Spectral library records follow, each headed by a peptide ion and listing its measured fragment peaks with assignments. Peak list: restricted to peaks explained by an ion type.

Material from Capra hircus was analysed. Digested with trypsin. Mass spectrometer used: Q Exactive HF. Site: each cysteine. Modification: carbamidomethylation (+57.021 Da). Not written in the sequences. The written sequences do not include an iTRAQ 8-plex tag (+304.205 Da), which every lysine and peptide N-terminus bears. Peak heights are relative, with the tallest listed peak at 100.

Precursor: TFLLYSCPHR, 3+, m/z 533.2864
mass=110.071, height=17 "immonium H"
mass=133.043, height=11 "immonium C(cam)"
mass=136.076, height=100 "immonium Y"
mass=158.092, height=10 "y1-NH3"
mass=175.119, height=46 "y1"
mass=207.125, height=9 "internal PH-CO"
mass=235.119, height=21 "internal PH"
mass=295.151, height=14 "y2-NH3"
mass=312.177, height=7 "y2"
mass=392.204, height=22 "y3-NH3"
mass=406.256, height=40 "b1"
mass=409.231, height=35 "y3"
mass=525.331, height=21 "a2"
mass=535.314, height=24 "b2-H2O"
mass=553.326, height=79 "b2"
mass=569.259, height=14 "y4"
mass=638.413, height=15 "a3"
mass=639.266, height=6 "y5-NH3"
mass=656.293, height=49 "y5"
mass=666.409, height=46 "b3"
mass=779.488, height=12 "b4"
mass=801.341, height=4 "y6-H2O"
mass=802.329, height=4 "y6-NH3"
mass=819.356, height=47 "y6"
mass=932.438, height=22 "y7"
mass=1045.528, height=4 "y8"
Probability: 99%

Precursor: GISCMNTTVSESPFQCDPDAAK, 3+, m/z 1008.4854
mass=101.071, height=8 "immonium Q"
mass=104.053, height=17 "immonium M"
mass=133.043, height=9 "immonium C(cam)"
mass=157.097, height=15 "internal SP-CO"
mass=167.082, height=8 "internal SP-H2O"
mass=185.092, height=27 "internal SP"
mass=213.087, height=12 "internal DP"
mass=217.083, height=14 "internal SE"
mass=217.134, height=41 "internal PF-CO"
mass=245.128, height=26 "internal PF"
mass=276.134, height=10 "internal FQ"
mass=284.124, height=13 "internal PDA"
mass=305.209, height=17 "whole tag"
mass=362.231, height=36 "b1"
mass=373.188, height=32 "internal PFQ"
mass=404.124, height=8 "internal QCD"
mass=447.321, height=17 "a2"
mass=451.315, height=58 "y1"
mass=475.315, height=47 "b2"
mass=522.352, height=30 "y2"
mass=562.351, height=28 "b3"
mass=593.389, height=36 "y3"
mass=648.244, height=17 "internal PFQCD"
mass=694.381, height=10 "a4"
mass=704.368, height=10 "b4-H2O"
mass=708.413, height=11 "y4"
mass=722.378, height=44 "b4"
mass=805.468, height=100 "y5"
mass=825.424, height=10 "a5"
mass=853.419, height=31 "b5"
mass=920.495, height=14 "y6"
mass=967.459, height=39 "b6"
mass=1050.497, height=10 "b7-H2O"
mass=1068.508, height=17 "b7"
mass=1080.531, height=18 "y7"
mass=1151.551, height=28 "y18++"
mass=1152.519, height=16 "b8-NH3"
mass=1169.564, height=17 "b8"
mass=1250.623, height=10 "b9-H2O"
mass=1268.628, height=8 "b9"
Probability: 99%

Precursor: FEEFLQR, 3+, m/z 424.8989
mass=101.071, height=10 "immonium Q"
mass=102.055, height=100 "immonium E"
mass=112.087, height=5 "immonium R-NH3"
mass=175.119, height=65 "y1"
mass=286.151, height=28 "y2-NH3"
mass=303.178, height=46 "y2"
mass=399.239, height=8 "y3-NH3"
mass=416.262, height=47 "y3"
mass=452.277, height=58 "b1"
mass=546.306, height=4 "y4-NH3"
mass=553.326, height=11 "a2"
mass=563.330, height=48 "y4"
mass=581.319, height=20 "b2"
mass=674.361, height=11 "y5-H2O"
mass=692.373, height=21 "y5"
mass=710.366, height=10 "b3"
mass=803.400, height=6 "y6-H2O"
mass=821.415, height=5 "y6"
Probability: 99%

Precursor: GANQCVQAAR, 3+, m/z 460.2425
mass=101.071, height=31 "immonium Q"
mass=112.086, height=10 "immonium R-NH3"
mass=133.043, height=25 "immonium C(cam)"
mass=158.093, height=40 "y1-NH3"
mass=175.119, height=71 "y1"
mass=229.130, height=10 "y2-NH3"
mass=305.211, height=16 "whole tag"
mass=317.193, height=26 "y3"
mass=362.228, height=100 "b1"
mass=405.273, height=23 "a2"
mass=427.239, height=13 "y4-H2O"
mass=428.227, height=20 "y4-NH3"
mass=433.265, height=38 "b2"
mass=445.251, height=53 "y4"
mass=544.317, height=46 "y5"
mass=547.310, height=29 "b3"
mass=704.351, height=21 "y6"
mass=815.377, height=14 "y7-NH3"
Probability: 99%

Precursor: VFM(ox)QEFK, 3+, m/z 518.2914
mass=101.071, height=28 "immonium Q"
mass=102.055, height=15 "immonium E"
mass=305.209, height=31 "whole tag"
mass=376.284, height=14 "a1"
mass=404.277, height=100 "b1"
mass=451.315, height=63 "y1"
mass=523.351, height=12 "a2"
mass=551.345, height=62 "b2"
mass=598.382, height=21 "y2"
mass=634.382, height=7 "b3-CH4SO"
mass=698.385, height=9 "b3"
Probability: 98%